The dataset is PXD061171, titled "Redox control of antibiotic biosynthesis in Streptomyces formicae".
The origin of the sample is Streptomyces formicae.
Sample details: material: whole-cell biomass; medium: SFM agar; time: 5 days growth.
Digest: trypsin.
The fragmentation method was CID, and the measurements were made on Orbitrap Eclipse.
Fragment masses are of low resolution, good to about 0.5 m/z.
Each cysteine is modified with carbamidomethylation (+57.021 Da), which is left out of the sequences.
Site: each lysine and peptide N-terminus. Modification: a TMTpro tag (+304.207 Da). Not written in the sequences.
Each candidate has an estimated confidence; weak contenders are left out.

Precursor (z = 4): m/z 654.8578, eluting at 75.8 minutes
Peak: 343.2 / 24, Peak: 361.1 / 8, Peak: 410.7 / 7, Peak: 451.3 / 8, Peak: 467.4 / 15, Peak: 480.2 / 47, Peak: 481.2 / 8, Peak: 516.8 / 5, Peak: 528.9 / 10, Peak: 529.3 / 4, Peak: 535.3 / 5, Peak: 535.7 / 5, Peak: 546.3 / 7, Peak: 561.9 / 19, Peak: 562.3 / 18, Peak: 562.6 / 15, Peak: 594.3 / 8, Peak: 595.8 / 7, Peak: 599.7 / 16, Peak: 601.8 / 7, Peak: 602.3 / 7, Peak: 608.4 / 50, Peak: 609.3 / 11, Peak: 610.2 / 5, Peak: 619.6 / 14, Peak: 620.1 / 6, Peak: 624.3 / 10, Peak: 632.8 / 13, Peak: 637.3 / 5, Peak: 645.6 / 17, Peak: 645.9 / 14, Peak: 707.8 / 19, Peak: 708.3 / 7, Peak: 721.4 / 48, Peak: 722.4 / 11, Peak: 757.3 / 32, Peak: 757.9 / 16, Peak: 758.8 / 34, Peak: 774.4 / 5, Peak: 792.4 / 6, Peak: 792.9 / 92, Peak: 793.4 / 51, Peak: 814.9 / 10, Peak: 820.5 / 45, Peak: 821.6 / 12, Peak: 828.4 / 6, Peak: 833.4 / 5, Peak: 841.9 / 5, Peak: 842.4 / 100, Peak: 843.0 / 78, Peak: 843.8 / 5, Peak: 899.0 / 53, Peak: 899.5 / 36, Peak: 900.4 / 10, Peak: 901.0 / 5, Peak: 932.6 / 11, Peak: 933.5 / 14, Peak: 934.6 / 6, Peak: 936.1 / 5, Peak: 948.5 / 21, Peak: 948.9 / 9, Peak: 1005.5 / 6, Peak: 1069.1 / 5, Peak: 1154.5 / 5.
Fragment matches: 343.2 [y3 +PAR], 480.2 [y4 +H], 608.4 [y5 +Q], 721.4 [y6 +L], 820.5 [y7 +V], 933.5 [y8 +L], 601.8 [y11^2 +VAV], 774.4 [y14^2 +DDD], 936.1 [y17^2 +ADH], 546.3 [b3 +ALG], 645.6 [b4 +V], 932.6 [b7 +TAD], 757.3 [b12^2], 792.9 [b13^2 +A], 842.4 [b14^2 +V], 899.0 [b15^2 +L], 948.5 [b16^2 +V], 1069.1 [b18^2 +LQ], 758.8 [b19^3 +H], 814.9 [b21^3 +PA], 481.2 [y4 13C], 609.3 [y5 13C], 722.4 [y6 13C], 821.6 [y7 13C], 934.6 [y8 13C]
Likeliest peptide: ALGVTADHDDDVAVLVLQHPAR
Reliability: almost certain
Other possibilities: none close
Modified residues: only the fixed ones; Matched intensity: 58%; Backbone bonds with an ion: 15 of 21; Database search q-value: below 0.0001; Source protein: Serine phosphatase RsbU, regulator of sigma subunit (KY5_3850c, A0A291QBC5); Position in protein: 402-423; Protein's organism: Streptomyces formicae; Precursor neutral mass: 2615.402 Da; Residues the ladder does not order: A1-G3, A6-D7, P20-A21